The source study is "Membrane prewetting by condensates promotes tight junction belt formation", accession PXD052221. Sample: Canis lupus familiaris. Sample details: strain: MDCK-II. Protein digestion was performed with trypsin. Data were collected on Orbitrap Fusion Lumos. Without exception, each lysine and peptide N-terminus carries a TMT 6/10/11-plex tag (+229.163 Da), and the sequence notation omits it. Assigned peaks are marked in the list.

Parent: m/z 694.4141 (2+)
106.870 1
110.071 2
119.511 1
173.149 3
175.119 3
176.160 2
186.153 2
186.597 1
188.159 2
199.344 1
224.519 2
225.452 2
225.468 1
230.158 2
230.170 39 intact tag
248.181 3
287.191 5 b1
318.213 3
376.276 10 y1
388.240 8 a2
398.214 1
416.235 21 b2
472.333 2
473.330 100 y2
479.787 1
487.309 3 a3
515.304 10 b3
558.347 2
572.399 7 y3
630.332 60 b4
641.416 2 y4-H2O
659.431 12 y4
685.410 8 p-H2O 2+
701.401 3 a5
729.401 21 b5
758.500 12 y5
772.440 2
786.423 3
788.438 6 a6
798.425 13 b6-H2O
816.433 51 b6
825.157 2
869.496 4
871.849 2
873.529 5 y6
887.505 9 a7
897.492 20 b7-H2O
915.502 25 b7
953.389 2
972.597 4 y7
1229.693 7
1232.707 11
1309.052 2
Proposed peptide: GEVDVSVPK
Match confidence: 99%
Alternatives: none
Elemental formula: C56[13C]8H108N12[15N]2O19; Mass error: +0.9 ppm; Bond coverage: 8 of 8; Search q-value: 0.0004; Residues the ladder does not order: none